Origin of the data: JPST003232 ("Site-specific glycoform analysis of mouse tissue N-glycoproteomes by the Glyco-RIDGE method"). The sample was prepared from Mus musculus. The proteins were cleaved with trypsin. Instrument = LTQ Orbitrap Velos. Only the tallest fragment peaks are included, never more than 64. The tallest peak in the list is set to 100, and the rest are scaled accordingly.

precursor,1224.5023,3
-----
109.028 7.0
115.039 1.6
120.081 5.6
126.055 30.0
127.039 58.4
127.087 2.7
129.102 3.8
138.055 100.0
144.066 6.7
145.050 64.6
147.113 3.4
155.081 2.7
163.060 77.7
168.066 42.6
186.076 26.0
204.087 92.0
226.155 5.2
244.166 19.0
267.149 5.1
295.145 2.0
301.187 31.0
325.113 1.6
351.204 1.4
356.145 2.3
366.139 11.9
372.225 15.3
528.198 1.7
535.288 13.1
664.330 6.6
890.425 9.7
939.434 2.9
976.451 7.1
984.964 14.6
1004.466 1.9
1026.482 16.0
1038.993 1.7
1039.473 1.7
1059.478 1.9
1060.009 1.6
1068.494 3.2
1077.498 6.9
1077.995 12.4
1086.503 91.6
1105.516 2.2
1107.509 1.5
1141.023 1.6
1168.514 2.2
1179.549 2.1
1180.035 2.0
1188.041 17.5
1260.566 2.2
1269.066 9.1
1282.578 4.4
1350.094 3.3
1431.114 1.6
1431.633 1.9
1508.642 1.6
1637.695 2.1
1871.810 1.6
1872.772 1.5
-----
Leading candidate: FFQNGN(HexNAc2Hex8)RTNPEEYAGPK (90%)
PTMs: an N-glycan of composition HexNAc2Hex8 on N6 | Formula: C151H231N27O78 | Protein: Protein disulfide-isomerase A2 (Pdia2, D3Z6P0) | Location: 125-141 | Residues whose order the peaks leave open: Q3-R7, P10-E11
Interpreted peaks: F immonium 120.081, int GP-28 127.087, y1-18 129.102, oxonium HexNAc fragment 138.055, oxonium HexNAc fragment 144.066, y1 147.113, int GP 155.081, oxonium HexNAc-2H2O 168.066, oxonium HexNAc-H2O 186.076, oxonium HexNAc 204.087, y2-18 226.155, y2 244.166, a2 267.149, b2 295.145, y3 301.187, int PEE 356.145, oxonium HexHexNAc 366.139, y4 372.225, oxonium Hex2HexNAc 528.198, y5 535.288, y6 664.330, y8 890.425, Y0(2+) 984.964, y9 1004.466, Y1(2+) 1086.503, y10 1105.516, Y2(2+) 1188.041, Y3(2+) 1269.066, Y4(2+) 1350.094, Y5(2+) 1431.114